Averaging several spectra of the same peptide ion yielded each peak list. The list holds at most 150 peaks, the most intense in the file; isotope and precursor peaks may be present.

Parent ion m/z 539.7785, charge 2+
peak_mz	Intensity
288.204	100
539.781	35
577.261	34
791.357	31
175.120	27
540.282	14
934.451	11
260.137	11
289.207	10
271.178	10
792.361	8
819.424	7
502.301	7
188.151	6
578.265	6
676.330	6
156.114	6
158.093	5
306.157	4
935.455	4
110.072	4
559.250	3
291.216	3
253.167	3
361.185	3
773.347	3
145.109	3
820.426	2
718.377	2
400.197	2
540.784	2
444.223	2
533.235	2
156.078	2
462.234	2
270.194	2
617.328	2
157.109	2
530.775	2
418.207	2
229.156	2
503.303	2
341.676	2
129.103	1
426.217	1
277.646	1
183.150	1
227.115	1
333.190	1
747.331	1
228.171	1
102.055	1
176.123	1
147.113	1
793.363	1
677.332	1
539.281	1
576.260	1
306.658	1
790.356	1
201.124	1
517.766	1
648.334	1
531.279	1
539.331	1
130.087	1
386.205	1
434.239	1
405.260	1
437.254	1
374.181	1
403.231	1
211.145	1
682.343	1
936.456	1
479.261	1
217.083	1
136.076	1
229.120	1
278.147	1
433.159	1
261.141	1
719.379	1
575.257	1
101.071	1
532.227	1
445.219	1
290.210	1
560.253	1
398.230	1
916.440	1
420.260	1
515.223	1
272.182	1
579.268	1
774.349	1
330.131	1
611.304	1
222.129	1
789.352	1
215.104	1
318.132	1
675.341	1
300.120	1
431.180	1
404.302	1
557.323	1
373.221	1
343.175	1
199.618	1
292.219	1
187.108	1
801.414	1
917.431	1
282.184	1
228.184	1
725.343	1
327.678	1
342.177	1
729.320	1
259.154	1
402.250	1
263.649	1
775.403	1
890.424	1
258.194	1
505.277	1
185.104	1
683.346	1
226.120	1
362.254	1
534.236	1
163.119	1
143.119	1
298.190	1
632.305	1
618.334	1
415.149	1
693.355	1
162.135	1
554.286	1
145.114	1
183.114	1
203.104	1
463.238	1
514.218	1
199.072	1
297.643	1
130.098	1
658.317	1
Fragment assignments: 175.120 -> y1, 288.204 -> y2, 403.231 -> y3, 502.301 -> y4, 617.328 -> y5, 718.377 -> y6, 819.424 -> y7, 260.137 -> b1, 361.185 -> b2, 462.234 -> b3, 577.261 -> b4, 676.330 -> b5, 791.357 -> b6, 157.109 -> y1-H2O, 158.093 -> y1-NH3, 270.194 -> y2-H2O, 271.178 -> y2-NH3, 386.205 -> y3-NH3, 801.414 -> y7-H2O, 343.175 -> b2-H2O, 444.223 -> b3-H2O, 559.250 -> b4-H2O, 658.317 -> b5-H2O, 773.347 -> b6-H2O, 333.190 -> a2, 434.239 -> a3, 648.334 -> a5, 530.775 -> prec-H2O++, 539.781 -> prec++, 187.108 -> int. DV-CO, 199.072 -> int. TD-H2O, 201.124 -> int. DI-CO, 203.104 -> int. TT, 215.104 -> int. DV, 217.083 -> int. TD, 229.120 -> int. DI, 300.120 -> int. TTD-H2O, 318.132 -> int. TTD, 330.131 -> int. DVD, 431.180 -> int. TDVD, 145.109 -> whole tag, 176.123 -> y1 isotope, 261.141 -> b1 isotope, 272.182 -> y2-NH3 isotope, 289.207 -> y2 isotope, 290.210 -> y2 2nd isotope, 445.219 -> b3-H2O isotope, 463.238 -> b3 isotope, 503.303 -> y4 isotope, 531.279 -> prec-H2O++ isotope, 540.282 -> prec++ isotope, 540.784 -> prec++ 2nd isotope, 560.253 -> b4-H2O isotope, 578.265 -> b4 isotope, 579.268 -> b4 2nd isotope, 618.334 -> y5 isotope, 677.332 -> b5 isotope, 719.379 -> y6 isotope, 774.349 -> b6-H2O isotope, 792.361 -> b6 isotope, 793.363 -> b6 2nd isotope, 820.426 -> y7 isotope
Proposed peptides:
1. [+144.1021]-DTTDVDIR (confidence 99%)
PTMs: an iTRAQ 4-plex tag on the N-terminus; Formula: C41[13C]3H75N12[15N]O18; Calculated mass: 1077.5424 Da

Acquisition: The sample under study is from Plasmodium falciparum. Fragmentation | HCD.